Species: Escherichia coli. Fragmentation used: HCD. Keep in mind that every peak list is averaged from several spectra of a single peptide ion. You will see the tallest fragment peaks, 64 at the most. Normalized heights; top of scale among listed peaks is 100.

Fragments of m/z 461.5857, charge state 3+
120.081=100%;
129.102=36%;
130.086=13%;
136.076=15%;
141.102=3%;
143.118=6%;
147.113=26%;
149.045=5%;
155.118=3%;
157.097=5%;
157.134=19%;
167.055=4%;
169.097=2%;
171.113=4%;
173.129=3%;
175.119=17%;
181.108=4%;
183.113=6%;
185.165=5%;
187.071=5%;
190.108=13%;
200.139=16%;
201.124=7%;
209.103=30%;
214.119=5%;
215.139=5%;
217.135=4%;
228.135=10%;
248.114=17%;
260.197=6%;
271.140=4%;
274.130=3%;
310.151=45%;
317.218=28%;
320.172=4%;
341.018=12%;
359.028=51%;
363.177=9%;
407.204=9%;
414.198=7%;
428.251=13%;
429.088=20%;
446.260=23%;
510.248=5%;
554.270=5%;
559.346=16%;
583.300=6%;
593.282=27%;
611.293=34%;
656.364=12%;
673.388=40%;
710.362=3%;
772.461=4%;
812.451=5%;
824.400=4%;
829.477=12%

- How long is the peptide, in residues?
  A total of 13 residues.

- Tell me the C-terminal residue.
  Lysine, K.

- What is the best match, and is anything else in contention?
  #1 HATPFGVNIEGLK | confident

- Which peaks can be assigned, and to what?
  120.081 → immonium F
129.102 → y1-H2O
130.086 → y1-NH3
143.118 → int. GL-CO
147.113 → y1
157.097 → int. GV
171.113 → int. GL
181.108 → a2
187.071 → int. EG
200.139 → int. NI-CO
209.103 → b2
214.119 → int. VN
228.135 → int. NI
260.197 → y2
271.140 → int. GVN
310.151 → b3
317.218 → y3
407.204 → b4
414.198 → int. NIEG
428.251 → y4-H2O
446.260 → y4
554.270 → b5
559.346 → y5
583.300 → a6
593.282 → b6-H2O
611.293 → b6
656.364 → y6-NH3
673.388 → y6
710.362 → b7
772.461 → y7
812.451 → y8-NH3
824.400 → b8
829.477 → y8